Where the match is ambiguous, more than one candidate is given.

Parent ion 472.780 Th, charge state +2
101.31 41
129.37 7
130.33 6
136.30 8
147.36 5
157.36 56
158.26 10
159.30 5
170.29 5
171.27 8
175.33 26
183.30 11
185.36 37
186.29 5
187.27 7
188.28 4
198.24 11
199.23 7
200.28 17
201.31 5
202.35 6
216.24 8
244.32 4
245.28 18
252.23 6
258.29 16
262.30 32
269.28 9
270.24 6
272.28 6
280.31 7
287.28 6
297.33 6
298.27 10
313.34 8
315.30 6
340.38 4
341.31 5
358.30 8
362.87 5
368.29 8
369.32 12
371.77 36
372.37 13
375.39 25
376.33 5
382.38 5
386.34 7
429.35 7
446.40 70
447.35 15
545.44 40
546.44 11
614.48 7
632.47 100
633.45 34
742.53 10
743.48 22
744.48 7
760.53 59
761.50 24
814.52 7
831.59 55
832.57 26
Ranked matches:
1) IAQSVAISR, probability 99%
Mods: none | Monoisotopic mass: 943.5451 Da | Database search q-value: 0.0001 | Taxon: Apis mellifera | Observed mass: 943.545 Da | Order not shown by the fragments: none
Fragment ions:
101.31 41 <none>
129.37 7 <none>
130.33 6 <none>
136.30 8 <none>
147.36 5 <none>
157.36 56 <a_2 or y_1-H2O>
158.26 10 <none>
159.30 5 <none>
170.29 5 <none>
171.27 8 <none>
175.33 26 <y_1>
183.30 11 <none>
185.36 37 <b_2>
186.29 5 <none>
187.27 7 <none>
188.28 4 <none>
198.24 11 <none>
199.23 7 <none>
200.28 17 <none>
201.31 5 <none>
202.35 6 <none>
216.24 8 <none>
244.32 4 <y_2-H2O>
245.28 18 <y_2-NH3>
252.23 6 <none>
258.29 16 <none>
262.30 32 <y_2>
269.28 9 <none>
270.24 6 <none>
272.28 6 <none>
280.31 7 <none>
287.28 6 <none>
297.33 6 <none>
298.27 10 <none>
313.34 8 <b_3>
315.30 6 <none>
340.38 4 <none>
341.31 5 <none>
358.30 8 <y_3-NH3>
362.87 5 <none>
368.29 8 <none>
369.32 12 <none>
371.77 36 <none>
372.37 13 <none>
375.39 25 <y_3>
376.33 5 <y_3 M+1>
382.38 5 <b_4-H2O>
386.34 7 <none>
429.35 7 <y_4-NH3>
446.40 70 <y_4>
447.35 15 <y_4 M+1>
545.44 40 <y_5>
546.44 11 <y_5 M+1>
614.48 7 <y_6-H2O>
632.47 100 <y_6>
633.45 34 <y_6 M+1>
742.53 10 <y_7-H2O or a_8>
743.48 22 <y_7-NH3>
744.48 7 <y_7-NH3 M+1>
760.53 59 <y_7>
761.50 24 <y_7 M+1>
814.52 7 <y_8-NH3>
831.59 55 <y_8>
832.57 26 <y_8 M+1>

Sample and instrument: The analysed material came from Apis mellifera. The digest was prepared with trypsin. Spectra from Orbitrap Exploris 240, fragmentation method HCD. The fragment scans are low resolution (about ±0.5 m/z).